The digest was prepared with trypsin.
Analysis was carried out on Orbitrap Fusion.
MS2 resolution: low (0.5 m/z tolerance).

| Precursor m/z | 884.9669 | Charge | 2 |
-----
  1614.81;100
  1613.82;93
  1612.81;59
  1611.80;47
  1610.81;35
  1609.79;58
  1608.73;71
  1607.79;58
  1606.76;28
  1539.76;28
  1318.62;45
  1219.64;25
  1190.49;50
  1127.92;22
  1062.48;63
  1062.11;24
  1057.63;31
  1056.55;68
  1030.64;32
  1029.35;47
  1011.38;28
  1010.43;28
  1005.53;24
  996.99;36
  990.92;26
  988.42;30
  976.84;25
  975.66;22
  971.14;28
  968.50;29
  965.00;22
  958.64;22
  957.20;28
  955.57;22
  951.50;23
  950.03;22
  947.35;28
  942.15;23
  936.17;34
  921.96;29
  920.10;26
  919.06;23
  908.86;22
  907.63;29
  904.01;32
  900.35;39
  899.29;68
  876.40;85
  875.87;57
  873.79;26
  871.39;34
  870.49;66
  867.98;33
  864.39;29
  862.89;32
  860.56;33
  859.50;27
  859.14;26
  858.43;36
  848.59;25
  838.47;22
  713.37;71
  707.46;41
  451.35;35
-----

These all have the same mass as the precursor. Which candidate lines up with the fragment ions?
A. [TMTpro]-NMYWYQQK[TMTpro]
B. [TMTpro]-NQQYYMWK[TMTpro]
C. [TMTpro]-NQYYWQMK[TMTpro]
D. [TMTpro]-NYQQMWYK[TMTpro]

Option A. Matching the b and y ions to the spectrum gives 10 for A, 3 for B, 3 for C and 3 for D.

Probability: 99%
Fragment matches:
y1	451.35
y3	707.46
b3	713.37
y4	870.49
y4 isotope	871.39
parent-H2O++	875.87
b4	899.29
b4 isotope	900.35
y5	1056.55
y5 isotope	1057.63
b5	1062.48
b6	1190.49
y6	1219.64
b7	1318.62